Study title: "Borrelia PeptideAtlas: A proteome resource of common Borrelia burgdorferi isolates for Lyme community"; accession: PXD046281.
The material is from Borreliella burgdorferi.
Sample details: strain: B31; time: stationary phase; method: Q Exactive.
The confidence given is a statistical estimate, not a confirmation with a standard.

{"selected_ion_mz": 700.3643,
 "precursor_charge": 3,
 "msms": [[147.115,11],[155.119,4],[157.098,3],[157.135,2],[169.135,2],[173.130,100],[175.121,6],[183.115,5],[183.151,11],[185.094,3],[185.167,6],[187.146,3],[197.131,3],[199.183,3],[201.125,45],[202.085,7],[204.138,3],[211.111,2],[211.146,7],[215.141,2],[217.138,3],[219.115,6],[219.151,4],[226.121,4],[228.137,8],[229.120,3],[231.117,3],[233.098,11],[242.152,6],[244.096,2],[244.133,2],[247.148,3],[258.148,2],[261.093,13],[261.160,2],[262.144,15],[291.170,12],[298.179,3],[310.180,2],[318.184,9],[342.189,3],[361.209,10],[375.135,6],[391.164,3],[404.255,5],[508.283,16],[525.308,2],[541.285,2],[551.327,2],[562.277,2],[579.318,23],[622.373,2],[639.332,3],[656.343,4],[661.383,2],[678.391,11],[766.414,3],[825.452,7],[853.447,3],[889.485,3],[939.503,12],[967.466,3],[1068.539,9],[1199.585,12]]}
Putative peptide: INSPIMIQFSNSGSAFISGK with an M+1 precursor
Confidence: 70%
Not ruled out: INSPIMIQ[+0.9840]FSNSGSAFISGK (prob. 10%); INSPIMIQFSN[+0.9840]SGSAFISGK (prob. 5%)
Ions assigned (best match):
147.115  y1
204.138  y2
291.170  y3
404.255  y4
551.327  y5
622.373  y6
766.414  y8
853.447  y9
228.137  b2
525.308  b5
656.343  b6
211.111  b2-NH3
508.283  b5-NH3
639.332  b6-NH3